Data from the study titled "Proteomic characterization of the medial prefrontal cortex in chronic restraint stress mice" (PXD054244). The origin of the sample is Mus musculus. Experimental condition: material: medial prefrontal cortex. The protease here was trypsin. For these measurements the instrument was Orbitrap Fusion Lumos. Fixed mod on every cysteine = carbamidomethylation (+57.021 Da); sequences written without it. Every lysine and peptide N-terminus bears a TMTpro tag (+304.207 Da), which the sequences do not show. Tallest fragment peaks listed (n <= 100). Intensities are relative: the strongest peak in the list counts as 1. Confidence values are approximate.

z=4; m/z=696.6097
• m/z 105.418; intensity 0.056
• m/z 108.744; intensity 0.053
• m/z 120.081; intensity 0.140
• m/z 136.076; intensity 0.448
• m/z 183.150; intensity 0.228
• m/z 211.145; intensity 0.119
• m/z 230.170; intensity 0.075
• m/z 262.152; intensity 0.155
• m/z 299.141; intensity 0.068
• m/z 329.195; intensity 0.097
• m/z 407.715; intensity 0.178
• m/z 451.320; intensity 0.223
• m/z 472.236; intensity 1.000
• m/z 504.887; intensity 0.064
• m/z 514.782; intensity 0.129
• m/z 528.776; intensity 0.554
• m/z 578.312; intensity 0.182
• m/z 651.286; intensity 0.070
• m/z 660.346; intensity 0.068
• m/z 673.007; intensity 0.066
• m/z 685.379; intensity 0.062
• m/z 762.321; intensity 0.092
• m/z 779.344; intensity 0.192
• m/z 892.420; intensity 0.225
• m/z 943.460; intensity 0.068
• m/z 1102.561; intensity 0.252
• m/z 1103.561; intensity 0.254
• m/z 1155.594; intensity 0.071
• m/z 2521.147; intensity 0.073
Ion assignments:
y2 +SR	262.152
y5 +EME	651.286
y6 +Q	779.344
y7 +I	892.420
y9 +PL	1102.561
b3 +HGW	685.379
b4++ +E	407.715
b5 +E	943.460
b5++	472.236
b6++ +L	528.776
b7++ +V	578.312
y6-NH3	762.321
int(PL-CO)	183.150
int(PL)	211.145
imm Y	136.076
y9 isotope	1103.561
Top candidate: HGWEELVYYTVPLIQEMESR
Posterior probability: 0.99
Could also be: nothing close
Modifications: only the fixed ones
Elemental formula: C121[13C]7H192N28[15N]2O37S
Mass error: +4.9 ppm
Bonds covered: 10 of 19
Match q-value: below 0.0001
Species: Mus musculus
Precursor neutral mass: 2782.410 Da